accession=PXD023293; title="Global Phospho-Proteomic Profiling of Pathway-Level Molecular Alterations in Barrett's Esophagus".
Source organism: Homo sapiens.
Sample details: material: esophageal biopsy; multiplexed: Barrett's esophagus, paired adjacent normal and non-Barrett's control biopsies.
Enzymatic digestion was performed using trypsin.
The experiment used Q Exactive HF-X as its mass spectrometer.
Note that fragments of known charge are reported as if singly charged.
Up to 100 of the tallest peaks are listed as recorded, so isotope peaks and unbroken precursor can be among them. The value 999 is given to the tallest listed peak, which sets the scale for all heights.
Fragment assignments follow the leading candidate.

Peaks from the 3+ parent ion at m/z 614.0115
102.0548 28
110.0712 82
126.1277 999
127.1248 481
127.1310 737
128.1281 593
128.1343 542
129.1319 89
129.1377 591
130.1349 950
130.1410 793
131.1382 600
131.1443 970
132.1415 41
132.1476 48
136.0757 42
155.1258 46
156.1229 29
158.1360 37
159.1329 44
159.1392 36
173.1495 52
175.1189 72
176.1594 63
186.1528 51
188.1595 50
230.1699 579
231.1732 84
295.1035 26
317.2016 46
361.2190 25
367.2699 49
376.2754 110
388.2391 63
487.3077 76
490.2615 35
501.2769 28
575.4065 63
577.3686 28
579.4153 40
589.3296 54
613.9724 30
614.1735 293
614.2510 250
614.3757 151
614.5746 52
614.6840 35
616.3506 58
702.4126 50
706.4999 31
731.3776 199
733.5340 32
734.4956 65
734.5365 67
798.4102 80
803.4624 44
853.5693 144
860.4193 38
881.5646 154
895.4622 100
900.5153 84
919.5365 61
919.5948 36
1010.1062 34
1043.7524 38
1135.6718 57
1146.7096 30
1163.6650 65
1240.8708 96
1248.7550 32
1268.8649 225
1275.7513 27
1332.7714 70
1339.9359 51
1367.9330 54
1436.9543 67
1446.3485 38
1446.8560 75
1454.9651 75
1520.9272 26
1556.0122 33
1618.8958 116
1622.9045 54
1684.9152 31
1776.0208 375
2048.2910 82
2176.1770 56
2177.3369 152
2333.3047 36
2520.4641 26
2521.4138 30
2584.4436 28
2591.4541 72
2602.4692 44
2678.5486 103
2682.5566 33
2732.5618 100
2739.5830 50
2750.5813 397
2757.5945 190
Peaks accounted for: 175.12: y1, 734.50: b2, 881.56: b3, 1146.71: b6, 1275.75: b7, 1332.77: b8, 501.28: y5-CH4SO, 798.41: y8-CH4SO, 895.46: y9-CH4SO, 706.50: a2, 853.57: a3, 102.05: imm E, 230.17: cleaved tag, 126.13: reporter, 127.12: reporter, 127.13: reporter, 128.13: reporter, 128.13: reporter, 129.13: reporter, 129.14: reporter, 130.13: reporter, 130.14: reporter, 131.14: reporter, 131.14: reporter, 132.14: reporter isotope, 132.15: reporter isotope, 231.17: cleaved tag isotope
Best hit: (+229.16)-FK(+229.16)FPPAEGVSM(+15.99)R [90%]
Chemical formula: C79[13C]8H136N18[15N]2O21S
Share of listed intensity explained: 62%
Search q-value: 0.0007
From protein: Transmembrane protease serine 11B (TMPRSS11B, Q86T26)
Species: Homo sapiens
Order taken from the database: F1-K2, P4-A6, V9-M11